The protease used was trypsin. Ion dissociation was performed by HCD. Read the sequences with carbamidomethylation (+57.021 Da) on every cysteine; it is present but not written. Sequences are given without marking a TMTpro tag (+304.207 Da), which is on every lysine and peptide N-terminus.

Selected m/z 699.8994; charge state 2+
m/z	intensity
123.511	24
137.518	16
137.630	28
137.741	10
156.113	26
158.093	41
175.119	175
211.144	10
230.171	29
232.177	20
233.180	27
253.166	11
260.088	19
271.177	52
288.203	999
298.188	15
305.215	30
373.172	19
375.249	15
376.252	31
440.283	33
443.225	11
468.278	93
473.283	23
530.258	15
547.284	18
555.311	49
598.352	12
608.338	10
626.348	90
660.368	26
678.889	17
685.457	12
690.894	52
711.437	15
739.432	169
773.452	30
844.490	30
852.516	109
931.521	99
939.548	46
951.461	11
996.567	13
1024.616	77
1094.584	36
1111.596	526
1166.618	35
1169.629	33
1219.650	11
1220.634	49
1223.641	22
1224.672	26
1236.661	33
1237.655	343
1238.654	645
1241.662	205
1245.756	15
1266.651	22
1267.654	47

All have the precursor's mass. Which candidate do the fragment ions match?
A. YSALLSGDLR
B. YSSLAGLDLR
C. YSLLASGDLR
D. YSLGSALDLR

YSALLSGDLR, option A. How many b and y ions does each candidate match? 16 for A, 9 for B, 12 for C and 9 for D.

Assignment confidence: near certain
Annotation:
  158.09 y1-NH3
  175.12 y1
  260.09 int. SGD
  271.18 y2-NH3
  288.20 y2
  305.22 cleaved tag
  373.17 int. LSGD
  440.28 a1
  443.23 y4-NH3
  468.28 b1
  530.26 y5-NH3
  547.28 y5
  555.31 b2
  598.35 a3
  608.34 b3-H2O
  626.35 b3
  660.37 y6
  690.89 precursor-H2O²⁺
  711.44 a4
  739.43 b4
  773.45 y7
  844.49 y8
  852.52 b5
  931.52 y9
  939.55 b6
  996.57 b7
  1111.60 b8
  1224.67 b9